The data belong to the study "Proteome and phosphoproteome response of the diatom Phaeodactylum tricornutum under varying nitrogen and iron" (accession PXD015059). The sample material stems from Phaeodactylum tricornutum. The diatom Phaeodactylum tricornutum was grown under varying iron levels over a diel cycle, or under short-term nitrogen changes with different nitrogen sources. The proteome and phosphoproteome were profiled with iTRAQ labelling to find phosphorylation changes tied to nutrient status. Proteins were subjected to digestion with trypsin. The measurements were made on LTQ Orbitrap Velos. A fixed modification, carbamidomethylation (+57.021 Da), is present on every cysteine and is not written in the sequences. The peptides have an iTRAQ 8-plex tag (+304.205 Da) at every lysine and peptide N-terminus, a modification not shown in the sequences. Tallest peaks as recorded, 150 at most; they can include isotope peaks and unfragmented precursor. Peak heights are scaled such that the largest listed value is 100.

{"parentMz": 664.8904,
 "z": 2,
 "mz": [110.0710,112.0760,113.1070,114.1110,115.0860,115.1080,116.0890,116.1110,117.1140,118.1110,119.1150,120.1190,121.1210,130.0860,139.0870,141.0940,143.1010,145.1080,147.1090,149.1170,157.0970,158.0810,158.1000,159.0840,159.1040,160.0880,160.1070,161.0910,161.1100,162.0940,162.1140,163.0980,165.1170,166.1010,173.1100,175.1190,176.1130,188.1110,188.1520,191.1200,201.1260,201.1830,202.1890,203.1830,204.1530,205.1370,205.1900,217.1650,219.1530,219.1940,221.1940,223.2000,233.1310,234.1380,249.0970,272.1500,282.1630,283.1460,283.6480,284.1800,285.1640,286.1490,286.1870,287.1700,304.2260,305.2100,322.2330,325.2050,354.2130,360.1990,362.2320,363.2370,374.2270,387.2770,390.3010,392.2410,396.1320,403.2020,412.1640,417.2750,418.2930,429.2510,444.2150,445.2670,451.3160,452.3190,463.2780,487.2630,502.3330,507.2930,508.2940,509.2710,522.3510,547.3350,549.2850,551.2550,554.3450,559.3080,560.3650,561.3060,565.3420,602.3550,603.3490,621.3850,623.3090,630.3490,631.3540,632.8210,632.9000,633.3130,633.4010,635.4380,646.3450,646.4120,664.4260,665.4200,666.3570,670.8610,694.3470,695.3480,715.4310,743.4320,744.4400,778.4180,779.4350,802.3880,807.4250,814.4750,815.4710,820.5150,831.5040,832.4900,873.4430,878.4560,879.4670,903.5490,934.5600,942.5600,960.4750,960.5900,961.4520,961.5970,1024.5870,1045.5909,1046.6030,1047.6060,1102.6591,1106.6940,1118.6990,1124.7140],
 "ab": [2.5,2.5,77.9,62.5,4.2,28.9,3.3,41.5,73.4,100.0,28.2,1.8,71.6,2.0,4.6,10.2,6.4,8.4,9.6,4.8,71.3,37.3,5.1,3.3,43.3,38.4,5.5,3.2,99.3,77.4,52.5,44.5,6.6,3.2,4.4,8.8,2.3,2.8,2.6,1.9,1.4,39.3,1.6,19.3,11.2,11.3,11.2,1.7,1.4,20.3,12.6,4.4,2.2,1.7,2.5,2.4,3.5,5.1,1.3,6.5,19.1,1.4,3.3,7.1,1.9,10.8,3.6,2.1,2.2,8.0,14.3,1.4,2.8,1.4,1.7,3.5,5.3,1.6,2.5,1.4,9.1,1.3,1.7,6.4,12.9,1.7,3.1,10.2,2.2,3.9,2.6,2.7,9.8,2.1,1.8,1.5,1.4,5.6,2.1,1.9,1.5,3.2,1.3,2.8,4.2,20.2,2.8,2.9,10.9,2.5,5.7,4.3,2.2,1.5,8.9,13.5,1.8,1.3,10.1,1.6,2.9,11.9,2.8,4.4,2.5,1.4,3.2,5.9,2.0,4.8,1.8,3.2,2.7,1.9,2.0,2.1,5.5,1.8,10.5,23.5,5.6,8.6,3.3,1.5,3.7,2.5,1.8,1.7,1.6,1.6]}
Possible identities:
1. GM[+15.9949]GGAIAK, probability 90%
PTMs: oxidation on M2
Share of listed intensity explained: 38%
Bonds covered: 6 of 7
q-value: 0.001
Protein: Cysteine synthase (CysK, B7S487)
Residues: 134-141
Protein's organism: Phaeodactylum tricornutum
Observed mass: 1327.766 Da
Order not fixed by the main ion series: none
Labelled peaks: reporter ion = 113.11; reporter ion = 114.11; reporter ion = 115.11; reporter ion = 116.11; reporter ion = 117.11; reporter ion = 118.11; reporter ion = 119.12; reporter ion = 120.12; reporter ion = 121.12; intact tag = 305.21; b1+ = 362.23; b1+ M+1 = 363.24; b2-CH4SO+ = 445.27; y1+ = 451.32; y1+ M+1 = 452.32; b2+ = 509.27; y2+ = 522.35; b4-CH4SO+ = 559.31; b4+ = 623.31; b5-CH4SO+ = 630.35; b5-CH4SO+ M+1 = 631.35; y3+ = 635.44; b5+ = 694.35; b5+ M+1 = 695.35; b6-CH4SO+ = 743.43; b6-CH4SO+ M+1 = 744.44; a6+ = 779.44; b6+ = 807.43; y6+ = 820.52; b7+ = 878.46; b7+ M+1 = 879.47; y7-CH4SO+ = 903.55